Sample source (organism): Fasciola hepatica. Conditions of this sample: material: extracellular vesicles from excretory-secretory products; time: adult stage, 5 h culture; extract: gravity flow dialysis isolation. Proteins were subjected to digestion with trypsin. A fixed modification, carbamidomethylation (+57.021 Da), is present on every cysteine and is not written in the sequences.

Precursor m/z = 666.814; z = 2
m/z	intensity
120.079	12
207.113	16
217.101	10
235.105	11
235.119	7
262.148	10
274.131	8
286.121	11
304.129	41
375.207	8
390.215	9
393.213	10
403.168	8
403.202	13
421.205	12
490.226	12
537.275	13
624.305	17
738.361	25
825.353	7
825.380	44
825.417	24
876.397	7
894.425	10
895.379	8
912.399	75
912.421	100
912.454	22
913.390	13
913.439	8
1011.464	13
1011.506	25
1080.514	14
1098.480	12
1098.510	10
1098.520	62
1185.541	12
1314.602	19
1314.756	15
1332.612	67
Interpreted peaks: 262.15 y2, 390.22 y3, 537.28 y4, 624.31 y5, 738.36 y6, 825.38 y7, 912.42 y8, 1011.46 y9, 1098.52 y10, 1185.54 y11, 235.11 b2, 421.21 b4, 895.38 y8-NH3, 1080.51 y10-H2O, 217.10 b2-H2O, 304.13 b3-H2O, 403.20 b4-H2O, 490.23 b5-H2O, 207.11 a2, 393.21 a4, 1332.61 prec, 120.08 imm. F
Plausible peptides: {"FSSVSSNSFQSR": "99%"}
Modifications: none; Molecular formula: C56H85N17O21; Matched intensity: 65%; Backbone bonds with an ion: 10 of 11; Source protein: Uncharacterized protein (D915_008271, A0A4E0RIX8); Species: Fasciola hepatica; Order not fixed by the main ion series: S11-R12